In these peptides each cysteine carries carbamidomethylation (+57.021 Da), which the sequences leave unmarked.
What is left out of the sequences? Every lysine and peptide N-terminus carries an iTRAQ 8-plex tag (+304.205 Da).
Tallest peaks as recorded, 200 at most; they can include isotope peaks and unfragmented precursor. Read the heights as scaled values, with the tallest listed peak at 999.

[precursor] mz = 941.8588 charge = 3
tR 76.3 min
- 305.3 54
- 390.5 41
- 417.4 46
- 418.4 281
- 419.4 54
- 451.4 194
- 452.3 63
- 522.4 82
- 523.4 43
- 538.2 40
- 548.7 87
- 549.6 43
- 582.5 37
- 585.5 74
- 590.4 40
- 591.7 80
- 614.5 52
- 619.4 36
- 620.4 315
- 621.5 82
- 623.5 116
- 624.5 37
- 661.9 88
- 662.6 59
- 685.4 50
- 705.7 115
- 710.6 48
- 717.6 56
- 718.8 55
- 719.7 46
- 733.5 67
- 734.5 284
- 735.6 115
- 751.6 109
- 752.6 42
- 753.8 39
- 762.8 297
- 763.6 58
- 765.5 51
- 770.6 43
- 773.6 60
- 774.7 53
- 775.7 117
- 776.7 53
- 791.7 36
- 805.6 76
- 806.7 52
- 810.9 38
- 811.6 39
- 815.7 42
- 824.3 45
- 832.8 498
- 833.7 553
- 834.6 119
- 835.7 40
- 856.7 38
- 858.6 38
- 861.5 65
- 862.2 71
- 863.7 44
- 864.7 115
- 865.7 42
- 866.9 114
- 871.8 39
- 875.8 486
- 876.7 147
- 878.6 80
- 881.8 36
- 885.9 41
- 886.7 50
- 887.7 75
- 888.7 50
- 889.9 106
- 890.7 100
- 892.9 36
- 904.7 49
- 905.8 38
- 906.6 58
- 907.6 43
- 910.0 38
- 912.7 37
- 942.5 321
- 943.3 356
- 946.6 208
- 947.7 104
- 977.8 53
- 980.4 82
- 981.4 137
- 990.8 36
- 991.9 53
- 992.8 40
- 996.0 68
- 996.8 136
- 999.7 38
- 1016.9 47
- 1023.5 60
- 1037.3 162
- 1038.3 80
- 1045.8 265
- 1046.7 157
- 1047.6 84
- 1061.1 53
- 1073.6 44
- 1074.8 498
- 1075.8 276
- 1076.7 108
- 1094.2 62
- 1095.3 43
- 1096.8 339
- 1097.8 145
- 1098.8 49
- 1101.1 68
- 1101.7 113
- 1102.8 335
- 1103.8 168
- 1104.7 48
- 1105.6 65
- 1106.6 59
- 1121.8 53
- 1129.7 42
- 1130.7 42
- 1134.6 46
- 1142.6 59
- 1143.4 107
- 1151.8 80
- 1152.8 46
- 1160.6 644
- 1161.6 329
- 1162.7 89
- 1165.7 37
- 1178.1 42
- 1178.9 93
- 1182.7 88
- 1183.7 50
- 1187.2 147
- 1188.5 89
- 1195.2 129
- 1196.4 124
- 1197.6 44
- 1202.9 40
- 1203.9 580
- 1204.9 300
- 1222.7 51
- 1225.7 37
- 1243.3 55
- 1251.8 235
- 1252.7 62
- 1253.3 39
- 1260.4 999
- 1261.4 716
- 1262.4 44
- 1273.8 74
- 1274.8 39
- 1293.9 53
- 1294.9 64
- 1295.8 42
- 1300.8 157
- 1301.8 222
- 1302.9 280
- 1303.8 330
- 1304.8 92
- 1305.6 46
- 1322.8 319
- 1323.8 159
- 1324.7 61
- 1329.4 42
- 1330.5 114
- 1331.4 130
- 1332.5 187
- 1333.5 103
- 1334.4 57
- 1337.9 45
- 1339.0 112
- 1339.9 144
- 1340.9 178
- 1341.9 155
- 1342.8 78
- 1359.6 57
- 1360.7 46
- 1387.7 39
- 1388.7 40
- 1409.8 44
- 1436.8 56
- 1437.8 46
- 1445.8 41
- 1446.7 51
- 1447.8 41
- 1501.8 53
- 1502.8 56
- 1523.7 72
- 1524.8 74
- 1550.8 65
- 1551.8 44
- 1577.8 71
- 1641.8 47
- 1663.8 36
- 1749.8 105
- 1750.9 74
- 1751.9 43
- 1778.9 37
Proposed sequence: ISDNVLVDINNPEPLIQTAK with a sodium ion in place of a proton (+21.982 Da) (unlocalised)
P(correct): 90%
Measured neutral mass: 2822.555 Da
Explained peaks: y18++ (1160.6), y19++ (1203.9), b5 (833.7), y12++ (832.8), y7 (1074.8), b13++ (875.8), y17++ (1102.8), y9 (1322.8), b3 (620.4), b4 (734.5), b1 (418.4), y7 M+1 (1075.8), b7 (1045.8), b6 (946.6), y1 (451.4), b16++ (1037.3), y9 M+1 (1323.8), b7 M+1 (1046.7), b19++ (1187.2), b5 M+1 (834.6), y3 (623.5), b4 M+1 (735.6), y5 (864.7), y4 or b11++ (751.6), b13 (1749.8), b6 M+1 (947.7), y2 (522.4), b3 M+1 (621.5), b9 (1273.8), b13 M+1 (1750.9), y4-H2O (733.5), y1 M+1 (452.3), y10 (1436.8), b1 M+1 (419.4), y6 (977.8), y10 M+1 (1437.8), y5 M+1 (865.7), b9 M+1 (1274.8), y3 M+1 (624.5)

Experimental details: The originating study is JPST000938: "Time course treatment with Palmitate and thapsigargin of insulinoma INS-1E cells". The biological source of the sample is Rattus rattus. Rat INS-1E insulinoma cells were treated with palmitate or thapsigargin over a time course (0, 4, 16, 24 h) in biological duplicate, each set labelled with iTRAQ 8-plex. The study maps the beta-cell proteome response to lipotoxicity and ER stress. The sample: material: INS-1E insulinoma cells; strain: INS-1E. Proteolysis was carried out with trypsin. Recorded with CID fragmentation (instrument: LTQ Orbitrap Velos). Low-resolution MS/MS; allow 0.5 m/z on fragment masses.